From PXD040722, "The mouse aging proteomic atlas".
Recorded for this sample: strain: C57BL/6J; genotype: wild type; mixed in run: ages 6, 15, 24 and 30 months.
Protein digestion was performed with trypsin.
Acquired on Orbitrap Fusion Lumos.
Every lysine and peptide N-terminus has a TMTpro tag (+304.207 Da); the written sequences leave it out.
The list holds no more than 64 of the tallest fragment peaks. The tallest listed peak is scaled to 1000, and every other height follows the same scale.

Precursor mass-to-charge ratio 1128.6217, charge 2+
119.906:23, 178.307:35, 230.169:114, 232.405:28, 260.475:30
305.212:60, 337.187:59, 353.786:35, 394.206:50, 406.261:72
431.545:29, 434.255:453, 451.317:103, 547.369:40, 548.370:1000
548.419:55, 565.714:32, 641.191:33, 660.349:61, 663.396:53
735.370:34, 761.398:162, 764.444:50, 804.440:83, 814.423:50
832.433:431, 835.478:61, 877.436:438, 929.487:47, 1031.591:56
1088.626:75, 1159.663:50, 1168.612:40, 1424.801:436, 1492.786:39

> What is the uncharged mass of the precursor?
2255.229 Da, where the mass equals 2 times (m/z − 1.00728).

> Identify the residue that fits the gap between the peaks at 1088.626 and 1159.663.
A residue mass of 71.037, that of alanine (A), matches the observed gap of 71.037.

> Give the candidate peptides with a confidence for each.
EPETAPPAAGPVATDPK
Match probability: 0.99
Not ruled out: none found

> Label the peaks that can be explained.
305.212 cleaved tag
337.187 int APPA
394.206 int PPAAG
406.261 a(1)
434.255 b(1)
451.317 y(1)
548.370 y(2)
660.349 b(3)
663.396 y(3)
761.398 b(4)
764.444 y(4)
804.440 a(5)
814.423 b(5)-H2O
832.433 b(5)
835.478 y(5)
929.487 b(6)
1088.626 y(8)
1159.663 y(9)
1168.612 b(9)
1424.801 y(12)
1492.786 b(13)

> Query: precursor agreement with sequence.
We calculate m/z 1128.6220, so the error is -0.3 ppm.